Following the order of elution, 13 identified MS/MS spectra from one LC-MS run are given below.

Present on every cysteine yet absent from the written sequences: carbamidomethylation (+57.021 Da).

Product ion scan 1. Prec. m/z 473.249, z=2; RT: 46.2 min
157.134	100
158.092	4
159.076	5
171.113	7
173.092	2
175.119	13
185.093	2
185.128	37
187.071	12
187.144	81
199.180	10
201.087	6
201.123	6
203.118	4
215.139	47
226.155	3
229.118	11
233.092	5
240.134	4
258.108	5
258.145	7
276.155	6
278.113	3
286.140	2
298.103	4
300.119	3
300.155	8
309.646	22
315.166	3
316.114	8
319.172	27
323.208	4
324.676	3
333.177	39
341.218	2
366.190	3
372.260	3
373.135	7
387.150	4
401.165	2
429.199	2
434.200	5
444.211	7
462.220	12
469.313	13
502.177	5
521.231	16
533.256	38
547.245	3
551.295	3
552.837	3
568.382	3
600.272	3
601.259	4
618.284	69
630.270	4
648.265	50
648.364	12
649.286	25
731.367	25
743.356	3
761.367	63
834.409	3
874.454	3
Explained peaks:
y2 +EK 276.155
y3 +G 333.177
y4 +E 462.220
y5 +A 533.256
y7 +ID 761.367
y8 +L 874.454
b2 +AL 185.128
y2-H2O 258.145
y3-H2O 315.166
y4-H2O 444.211
y6-H2O 630.270
y7-H2O 743.356
a2 157.134
internal AEG 258.108
internal DAE-H2O 298.103
internal IDA 300.155
internal DAE 316.114
internal DAEG 373.135
internal AEGE 387.150
internal IDAE 429.199
Peptide: ALIDAEGEK
Estimated confidence: 99%

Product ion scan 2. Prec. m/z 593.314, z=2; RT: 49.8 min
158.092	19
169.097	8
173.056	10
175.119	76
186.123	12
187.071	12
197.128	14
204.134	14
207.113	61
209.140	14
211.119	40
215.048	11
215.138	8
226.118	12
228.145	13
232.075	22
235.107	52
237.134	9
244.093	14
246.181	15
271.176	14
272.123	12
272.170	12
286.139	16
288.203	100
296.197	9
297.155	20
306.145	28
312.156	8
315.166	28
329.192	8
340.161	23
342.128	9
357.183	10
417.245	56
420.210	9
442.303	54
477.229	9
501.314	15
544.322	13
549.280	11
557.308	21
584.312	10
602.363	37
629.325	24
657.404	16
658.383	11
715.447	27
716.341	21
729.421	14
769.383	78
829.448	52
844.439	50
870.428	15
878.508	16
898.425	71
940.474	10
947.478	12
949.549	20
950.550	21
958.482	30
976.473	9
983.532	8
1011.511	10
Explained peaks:
y1 +R 175.119
y2 +L 288.203
y3 +E 417.245
y5 +PD 629.325
y5^2 315.166
y7 +LS 829.448
y8 +E 958.482
b2 +AR 228.145
b5 +ELS 557.308
b7 +PD 769.383
b8 +E 898.425
b9 +L 1011.511
y1-NH3 158.092
y2-NH3 271.176
y8-H2O 940.474
y9-NH3^2 549.280
b2-NH3 211.119
b3-NH3 340.161
a3 329.192
a8 870.428
p-H2O^2 584.312
internal PDE 342.128
Peptide: ARELSPDELR
Estimated confidence: 99%

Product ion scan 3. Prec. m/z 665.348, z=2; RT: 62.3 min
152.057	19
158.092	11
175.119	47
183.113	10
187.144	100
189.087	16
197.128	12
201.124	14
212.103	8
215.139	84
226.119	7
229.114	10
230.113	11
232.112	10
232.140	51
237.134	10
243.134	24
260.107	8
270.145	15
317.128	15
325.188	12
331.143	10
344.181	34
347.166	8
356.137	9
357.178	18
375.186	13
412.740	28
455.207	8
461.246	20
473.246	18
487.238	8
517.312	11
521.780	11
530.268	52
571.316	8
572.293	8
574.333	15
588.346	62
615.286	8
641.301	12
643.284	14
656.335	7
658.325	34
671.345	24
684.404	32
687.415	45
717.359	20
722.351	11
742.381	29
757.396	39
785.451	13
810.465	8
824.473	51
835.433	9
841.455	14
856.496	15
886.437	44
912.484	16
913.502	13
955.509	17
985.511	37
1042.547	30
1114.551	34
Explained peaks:
y1 +R 175.119
y5 517.312
y6 +A 588.346
y7 +V 687.415
y8 +H 824.473
y8^2 412.740
y9 +M 955.509
y10 +S 1042.547
y10^2 521.780
y11^2 +V 571.316
b2 +ST 189.087
b4 +VS 375.186
b6 +MH 643.284
y1-NH3 158.092
b3-H2O 270.145
b4-H2O 357.178
internal ASA-H2O 212.103
internal ASA 230.113
internal SMH 356.137
internal VSMH 455.207
Peptide: STVSMHVASALAR
Estimated confidence: 99%
Probably mixed in: TLEVEVQGPGSGR [z=2] - b2 215.139, y2 232.140, b3 344.181, y5 473.246, y6 530.268, b5 572.293, y7 658.325, y8 757.396, y9 886.437, y10 985.511, y11 1114.551

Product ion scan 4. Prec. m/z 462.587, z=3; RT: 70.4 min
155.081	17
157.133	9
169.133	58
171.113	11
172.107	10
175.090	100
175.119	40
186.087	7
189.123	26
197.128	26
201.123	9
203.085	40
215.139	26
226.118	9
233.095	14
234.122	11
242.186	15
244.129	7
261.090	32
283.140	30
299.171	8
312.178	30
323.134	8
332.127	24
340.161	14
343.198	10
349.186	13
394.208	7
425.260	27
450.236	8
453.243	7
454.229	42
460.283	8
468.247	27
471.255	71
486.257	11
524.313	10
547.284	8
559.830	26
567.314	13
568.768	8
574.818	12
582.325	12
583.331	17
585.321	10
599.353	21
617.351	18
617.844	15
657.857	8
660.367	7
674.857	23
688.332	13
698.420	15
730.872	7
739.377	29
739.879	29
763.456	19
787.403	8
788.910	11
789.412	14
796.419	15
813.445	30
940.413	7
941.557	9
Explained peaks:
y2 +GL 189.123
y5 +PGQ 471.255
y6 +K 599.353
y7 +V 698.420
y8 +D 813.445
y12^2 657.857
b2 +AM 203.085
b3 +E 332.127
b6 +LKD 688.332
b7 +V 787.403
b7^2 394.208
y2-H2O 171.113
y3-H2O 299.171
y5-NH3 454.229
y6-NH3 582.325
y8-NH3 796.419
y11-H2O^2 583.331
a2 175.090
internal PGQ 283.140
internal PGQG 340.161
internal KDV 343.198
internal ELKD 486.257
Peptide: AMELKDVKPGQGL
Estimated confidence: 99%

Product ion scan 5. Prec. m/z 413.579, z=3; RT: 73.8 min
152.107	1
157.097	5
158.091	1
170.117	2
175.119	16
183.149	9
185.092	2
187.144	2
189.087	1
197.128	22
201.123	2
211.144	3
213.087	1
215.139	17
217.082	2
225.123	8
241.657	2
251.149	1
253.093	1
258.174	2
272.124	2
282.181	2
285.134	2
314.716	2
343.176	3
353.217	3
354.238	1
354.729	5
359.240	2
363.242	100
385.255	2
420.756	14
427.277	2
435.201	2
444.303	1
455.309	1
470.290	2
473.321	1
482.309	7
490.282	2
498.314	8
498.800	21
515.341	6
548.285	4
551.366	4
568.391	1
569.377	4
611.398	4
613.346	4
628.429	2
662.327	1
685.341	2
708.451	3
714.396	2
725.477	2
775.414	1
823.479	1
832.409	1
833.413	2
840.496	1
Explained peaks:
y1 +R 175.119
y3 +LR 444.303
y4 +A 515.341
y4^2 258.174
y5 +I 628.429
y5^2 314.716
y6 +P 725.477
y6^2 363.242
y7 +D 840.496
y7^2 420.756
y8^2 +V 470.290
y9^2 +G 498.800
y1-NH3 158.091
y3-NH3 427.277
y4-NH3 498.314
y5-NH3 611.398
y6-NH3 708.451
y6-NH3^2 354.729
y7-NH3 823.479
y9-NH3^2 490.282
b2-H2O 225.123
a2 215.139
internal GV 157.097
internal PI-CO 183.149
internal DP-CO 185.092
internal PI 211.144
internal DP 213.087
internal GVD 272.124
internal PIA 282.181
internal PIALR 551.366
Peptide: ELGVDPIALRR
Estimated confidence: 99%
Probably mixed in: SSEVFHLMER [z=3] - y3 435.201, y4 548.285, y5 685.341, y6 832.409

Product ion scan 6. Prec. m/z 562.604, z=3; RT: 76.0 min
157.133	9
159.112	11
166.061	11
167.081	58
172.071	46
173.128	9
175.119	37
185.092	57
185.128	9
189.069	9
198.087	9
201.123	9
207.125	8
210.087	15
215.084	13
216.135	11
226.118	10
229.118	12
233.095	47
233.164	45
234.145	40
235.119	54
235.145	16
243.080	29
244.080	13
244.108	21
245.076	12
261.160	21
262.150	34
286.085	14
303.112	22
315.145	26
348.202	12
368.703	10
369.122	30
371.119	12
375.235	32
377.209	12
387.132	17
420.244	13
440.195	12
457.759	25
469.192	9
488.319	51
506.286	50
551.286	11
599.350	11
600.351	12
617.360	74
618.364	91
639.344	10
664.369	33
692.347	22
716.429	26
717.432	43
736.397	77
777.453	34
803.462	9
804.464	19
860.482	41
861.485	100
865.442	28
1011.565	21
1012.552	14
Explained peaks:
y2 +SK 234.145
y4 +SV 420.244
y5 +M 551.286
y6 +L 664.369
y7 +I 777.453
y8^2 +H 457.759
y9 +P 1011.565
y9^2 506.286
y13^2 692.347
b2 +NG 172.071
b3 +M 303.112
y2-H2O 216.135
b3-NH3 286.085
internal PHI 348.202
Peptide: NGMGAEDPHILMSVSK
Estimated confidence: 99%

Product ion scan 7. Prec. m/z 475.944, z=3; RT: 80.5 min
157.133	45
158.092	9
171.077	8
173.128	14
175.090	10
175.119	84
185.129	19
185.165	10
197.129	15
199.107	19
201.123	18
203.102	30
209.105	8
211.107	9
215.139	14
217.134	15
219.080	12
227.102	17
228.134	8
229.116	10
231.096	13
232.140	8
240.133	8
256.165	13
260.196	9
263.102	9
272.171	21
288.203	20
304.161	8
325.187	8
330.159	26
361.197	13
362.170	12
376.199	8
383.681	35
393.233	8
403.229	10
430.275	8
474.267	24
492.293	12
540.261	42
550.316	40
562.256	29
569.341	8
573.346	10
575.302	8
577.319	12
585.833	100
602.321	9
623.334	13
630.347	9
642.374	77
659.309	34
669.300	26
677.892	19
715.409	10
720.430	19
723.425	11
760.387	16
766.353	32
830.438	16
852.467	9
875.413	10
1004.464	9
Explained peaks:
y1 +R 175.119
y2 +E 304.161
y3 +V 403.229
y4 +A 474.267
y5 +Q 602.321
y6 +L 715.409
y7 +D 830.438
y9^2 +LR 550.316
y10^2 +A 585.833
y11^2 +L 642.374
y12^2 +A 677.892
b3 +AAL 256.165
y1-NH3 158.092
y10-NH3^2 577.319
Peptide: AALALRDLQAVER
Estimated confidence: 99%

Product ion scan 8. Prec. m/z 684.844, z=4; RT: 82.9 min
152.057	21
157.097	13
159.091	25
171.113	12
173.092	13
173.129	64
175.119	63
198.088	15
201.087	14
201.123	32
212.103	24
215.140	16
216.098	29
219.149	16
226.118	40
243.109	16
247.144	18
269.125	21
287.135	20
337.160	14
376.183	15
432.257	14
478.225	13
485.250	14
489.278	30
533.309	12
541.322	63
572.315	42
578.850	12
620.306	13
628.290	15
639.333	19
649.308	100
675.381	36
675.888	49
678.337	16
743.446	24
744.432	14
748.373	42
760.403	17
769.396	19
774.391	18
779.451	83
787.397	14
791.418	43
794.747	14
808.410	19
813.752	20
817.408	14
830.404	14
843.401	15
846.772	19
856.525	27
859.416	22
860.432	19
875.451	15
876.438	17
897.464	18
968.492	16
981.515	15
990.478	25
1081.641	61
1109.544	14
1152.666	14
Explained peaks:
y1 +R 175.119
y4 +SGL 432.257
y5 +G 489.278
y6 +C 649.308
y7 +V 748.373
y8 +Q 876.438
y9 +N 990.478
b3 +QAH 337.160
b7 678.337
b8 +L 791.418
b16^2 817.408
y8-NH3 859.416
b8-NH3 774.391
b16-H2O^2 808.410
internal NAG 243.109
immonium W 159.091
Peptide: QAHVNAGLPKESSAWGINQVCGSGLR
Estimated confidence: 90%

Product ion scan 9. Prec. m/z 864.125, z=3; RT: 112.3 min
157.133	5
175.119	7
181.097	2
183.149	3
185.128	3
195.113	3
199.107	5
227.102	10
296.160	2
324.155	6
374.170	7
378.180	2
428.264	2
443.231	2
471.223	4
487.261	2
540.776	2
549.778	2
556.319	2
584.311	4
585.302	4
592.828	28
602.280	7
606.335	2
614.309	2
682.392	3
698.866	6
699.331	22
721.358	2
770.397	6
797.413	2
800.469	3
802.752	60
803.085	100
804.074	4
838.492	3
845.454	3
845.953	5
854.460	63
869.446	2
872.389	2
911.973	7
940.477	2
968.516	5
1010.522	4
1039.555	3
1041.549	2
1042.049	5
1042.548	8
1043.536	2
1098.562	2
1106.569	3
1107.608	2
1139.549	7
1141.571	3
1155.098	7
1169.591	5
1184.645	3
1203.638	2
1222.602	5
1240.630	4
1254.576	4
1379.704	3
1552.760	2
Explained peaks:
y1 +R 175.119
y7^2 428.264
y11 1184.645
y11^2 592.828
y13^2 +PD 698.866
y16^2 +PTL 854.460
y17^2 +D 911.973
y18^2 +L 968.516
y19^2 +F 1042.049
y20^2 +E 1106.569
y21^2 +P 1155.098
y21^3 770.397
y22^3 +P 802.752
b2 +AI 185.128
y7-NH3 838.492
y11-NH3^2 584.311
y13-NH3 1379.704
y15-NH3^2 797.413
y16-H2O^2 845.454
y16-NH3^2 845.953
a2 157.133
internal PPE 324.155
internal PEF 374.170
internal PPEF 471.223
internal PEFLD 602.280
internal PPEFLD 699.331
y22^3 M+1 803.085
y19^2 M+1 1042.548
Peptide: AIPPEFLDPTLPDGSANPLSQVRR
Estimated confidence: 90%

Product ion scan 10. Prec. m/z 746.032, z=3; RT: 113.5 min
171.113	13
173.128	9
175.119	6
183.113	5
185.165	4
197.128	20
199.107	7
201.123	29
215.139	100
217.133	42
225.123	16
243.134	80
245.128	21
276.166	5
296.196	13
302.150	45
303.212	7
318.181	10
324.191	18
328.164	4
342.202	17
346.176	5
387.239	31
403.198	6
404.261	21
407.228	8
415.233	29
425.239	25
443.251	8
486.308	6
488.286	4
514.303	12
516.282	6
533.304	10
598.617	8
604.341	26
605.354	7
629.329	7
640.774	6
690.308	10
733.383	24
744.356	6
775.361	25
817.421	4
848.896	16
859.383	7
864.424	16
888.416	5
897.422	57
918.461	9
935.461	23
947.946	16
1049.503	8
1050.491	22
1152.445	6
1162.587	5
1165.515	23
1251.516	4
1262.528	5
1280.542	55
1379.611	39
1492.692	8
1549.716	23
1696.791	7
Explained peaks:
y2 +RK 303.212
y3 +T 404.261
y4 +E 533.304
y5 +A 604.341
y6 +E 733.383
y7 +M 864.424
y8 +A 935.461
y9 +D 1050.491
y10 +D 1165.515
y11 +D 1280.542
y11^2 640.774
y12 +V 1379.611
y12^2 690.308
y13 +L 1492.692
y14 +G 1549.716
y14^2 775.361
y15 +F 1696.791
y15^2 848.896
y16^2 +P 897.422
y17^2 +T 947.946
b2 +EL 243.134
b3 +V 342.202
b4 +T 443.251
y3-NH3 387.239
y4-NH3 516.282
y11-H2O 1262.528
y16-H2O^2 888.416
b2-H2O 225.123
b3-H2O 324.191
b4-H2O 425.239
a2 215.139
internal GL 171.113
internal VT-CO 173.128
internal VT-H2O 183.113
internal TP 199.107
internal VT 201.123
internal PF-CO 217.133
internal PF 245.128
internal PFG 302.150
internal FGL 318.181
internal TPF-H2O 328.164
internal TPF 346.176
internal TPFG 403.198
internal PFGL 415.233
internal PFGLV 514.303
internal PFGLVD 629.329
Peptide: ELVTPFGLVDDDAMEAETRK
Estimated confidence: 99%

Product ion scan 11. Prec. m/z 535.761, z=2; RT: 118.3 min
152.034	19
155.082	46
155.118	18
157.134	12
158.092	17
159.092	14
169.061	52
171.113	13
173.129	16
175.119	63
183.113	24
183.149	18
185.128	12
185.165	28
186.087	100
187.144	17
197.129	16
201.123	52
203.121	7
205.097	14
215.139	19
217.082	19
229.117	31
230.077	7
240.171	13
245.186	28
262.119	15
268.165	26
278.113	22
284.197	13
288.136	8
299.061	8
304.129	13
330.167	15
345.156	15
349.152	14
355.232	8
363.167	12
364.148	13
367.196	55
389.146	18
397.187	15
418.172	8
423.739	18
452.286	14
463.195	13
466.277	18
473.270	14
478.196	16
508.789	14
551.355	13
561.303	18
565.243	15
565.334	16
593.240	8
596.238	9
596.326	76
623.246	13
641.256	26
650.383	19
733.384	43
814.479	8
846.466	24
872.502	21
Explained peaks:
y2 +LL 245.186
b2 +GQ 186.087
b3 +Y 349.152
b5 +GG 463.195
b2-NH3 169.061
b4-NH3 389.146
b6-NH3 593.240
a2 158.092
Peptide: GQYGGFTDLL
Estimated confidence: 90%

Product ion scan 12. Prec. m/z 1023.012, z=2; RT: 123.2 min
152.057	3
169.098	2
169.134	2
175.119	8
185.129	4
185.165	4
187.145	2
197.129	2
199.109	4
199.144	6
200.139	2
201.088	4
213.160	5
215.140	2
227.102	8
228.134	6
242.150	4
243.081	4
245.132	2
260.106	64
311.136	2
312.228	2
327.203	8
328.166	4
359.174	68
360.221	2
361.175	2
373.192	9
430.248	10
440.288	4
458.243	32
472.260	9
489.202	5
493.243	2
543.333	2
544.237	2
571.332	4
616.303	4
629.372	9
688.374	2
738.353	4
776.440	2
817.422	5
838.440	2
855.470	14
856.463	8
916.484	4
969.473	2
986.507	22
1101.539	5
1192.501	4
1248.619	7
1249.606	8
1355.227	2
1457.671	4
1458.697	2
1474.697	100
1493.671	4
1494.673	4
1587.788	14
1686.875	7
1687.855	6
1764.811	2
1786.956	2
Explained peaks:
y1 +R 175.119
y6 629.372
y8 +PE 855.470
y9 +M 986.507
y10 +D 1101.539
y13 +PEF 1474.697
y14 +I 1587.788
b2 +MQ 260.106
b3 +V 359.174
b4 +V 458.243
b5 +I 571.332
y8-NH3 838.440
y9-NH3 969.473
y13-NH3 1457.671
b2-NH3 243.081
a4 430.248
a5 543.333
internal VI-CO 185.165
internal PE-CO 199.109
internal VV 199.144
internal QV-CO 200.139
internal VI 213.160
internal PE 227.102
internal QV 228.134
internal VVI 312.228
internal QVV 327.203
internal QVVI 440.288
Peptide: MQVVIPEFDMPEGGLNIR
Estimated confidence: 99%

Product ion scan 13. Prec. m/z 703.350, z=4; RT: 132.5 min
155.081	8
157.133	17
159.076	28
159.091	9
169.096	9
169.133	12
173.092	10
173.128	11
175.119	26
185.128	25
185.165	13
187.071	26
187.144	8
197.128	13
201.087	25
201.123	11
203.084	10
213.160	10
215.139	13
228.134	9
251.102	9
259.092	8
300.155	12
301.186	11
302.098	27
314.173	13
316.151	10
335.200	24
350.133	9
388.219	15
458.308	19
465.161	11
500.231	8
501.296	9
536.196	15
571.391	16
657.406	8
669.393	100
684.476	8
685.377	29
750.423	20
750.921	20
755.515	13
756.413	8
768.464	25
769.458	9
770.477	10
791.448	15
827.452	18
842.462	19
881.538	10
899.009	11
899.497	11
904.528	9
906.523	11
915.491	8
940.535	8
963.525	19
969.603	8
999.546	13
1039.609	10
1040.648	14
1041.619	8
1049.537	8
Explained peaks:
y3 +GPK 301.186
y4 +S 388.219
y5 +I 501.296
y7 +PA 669.393
y7^2 335.200
y8 +V 768.464
y9 +I 881.538
y11 +GT 1039.609
b2 +DA 187.071
b3 +D 302.098
b4 +Y 465.161
b5 +A 536.196
a2 159.076
internal SLD 316.151
internal ADY 350.133
Peptide: DADYAPVYTDTLSLDMGTIVPAISGPK
Estimated confidence: 90%
Probably mixed in: AEVAGPGFLNLTLAAPVWQR [z=3] - y1 175.119, b2 201.087, b3 300.155, y5 685.377, y6 756.413, y7 827.452, y8 940.535

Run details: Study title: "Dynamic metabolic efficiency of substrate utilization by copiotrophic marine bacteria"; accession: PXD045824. The study's record names Alteromonas macleodii and Ruegeria pomeroyi DSS-3. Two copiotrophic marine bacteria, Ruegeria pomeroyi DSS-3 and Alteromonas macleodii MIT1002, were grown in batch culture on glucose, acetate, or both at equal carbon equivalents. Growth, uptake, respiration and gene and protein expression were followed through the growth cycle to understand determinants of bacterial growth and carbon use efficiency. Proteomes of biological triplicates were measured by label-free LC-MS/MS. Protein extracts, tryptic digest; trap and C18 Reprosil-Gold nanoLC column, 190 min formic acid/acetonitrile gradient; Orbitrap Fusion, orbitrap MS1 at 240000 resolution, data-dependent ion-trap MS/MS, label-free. Sample conditions: strain: DSS-3; material: cells; medium: glucose + acetate. Digestion of the proteins employed trypsin. The mass spectrometer used for acquisition was Orbitrap Fusion.